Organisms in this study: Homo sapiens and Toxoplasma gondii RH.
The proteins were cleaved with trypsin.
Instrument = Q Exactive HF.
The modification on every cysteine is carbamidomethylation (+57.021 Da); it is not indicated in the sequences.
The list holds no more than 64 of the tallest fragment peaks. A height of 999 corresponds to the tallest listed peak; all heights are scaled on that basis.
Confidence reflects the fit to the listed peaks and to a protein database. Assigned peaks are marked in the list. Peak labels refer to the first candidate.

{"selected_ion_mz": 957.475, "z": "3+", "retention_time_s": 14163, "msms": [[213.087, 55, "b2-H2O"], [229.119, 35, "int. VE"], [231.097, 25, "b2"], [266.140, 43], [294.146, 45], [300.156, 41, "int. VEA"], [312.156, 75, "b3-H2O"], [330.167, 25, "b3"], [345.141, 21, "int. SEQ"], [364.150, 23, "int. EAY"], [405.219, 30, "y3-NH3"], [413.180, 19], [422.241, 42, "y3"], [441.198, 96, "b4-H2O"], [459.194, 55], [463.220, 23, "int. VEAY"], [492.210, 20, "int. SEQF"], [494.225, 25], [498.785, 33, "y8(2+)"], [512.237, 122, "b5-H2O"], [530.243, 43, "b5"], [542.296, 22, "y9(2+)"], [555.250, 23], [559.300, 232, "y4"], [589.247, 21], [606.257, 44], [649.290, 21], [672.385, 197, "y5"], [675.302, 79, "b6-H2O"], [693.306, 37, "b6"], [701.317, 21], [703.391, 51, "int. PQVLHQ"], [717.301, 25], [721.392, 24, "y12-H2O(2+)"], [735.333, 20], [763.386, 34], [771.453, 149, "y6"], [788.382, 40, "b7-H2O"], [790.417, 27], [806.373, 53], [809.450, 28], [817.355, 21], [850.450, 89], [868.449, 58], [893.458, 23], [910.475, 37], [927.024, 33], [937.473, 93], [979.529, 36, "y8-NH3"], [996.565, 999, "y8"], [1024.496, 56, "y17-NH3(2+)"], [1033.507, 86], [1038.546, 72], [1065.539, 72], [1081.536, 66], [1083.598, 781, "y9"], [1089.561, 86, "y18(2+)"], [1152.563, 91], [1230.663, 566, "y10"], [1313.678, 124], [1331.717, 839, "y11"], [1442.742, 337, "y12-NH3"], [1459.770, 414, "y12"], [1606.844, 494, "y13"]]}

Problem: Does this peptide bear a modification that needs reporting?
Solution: No, there is none to report.

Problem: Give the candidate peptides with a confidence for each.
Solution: ETVEAYINSEQFQTFSPQVLHQFK
Match confidence: 0.99

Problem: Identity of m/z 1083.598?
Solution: Assignment for m/z 1083.598: y9, i.e. the last 9 residues (SPQVLHQFK), charge 1+.

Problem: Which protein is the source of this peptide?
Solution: leucine--tRNA ligase (TGVEG_292080, V4ZJI5, Toxoplasma gondii), residues 710 to 733 (other genes whose proteins hold it: 1).

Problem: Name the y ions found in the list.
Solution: y3, y4, y5, y6, y8, y9, y10, y11, y12, y13 and y18.

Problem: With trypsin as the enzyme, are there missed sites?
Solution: Count: 0.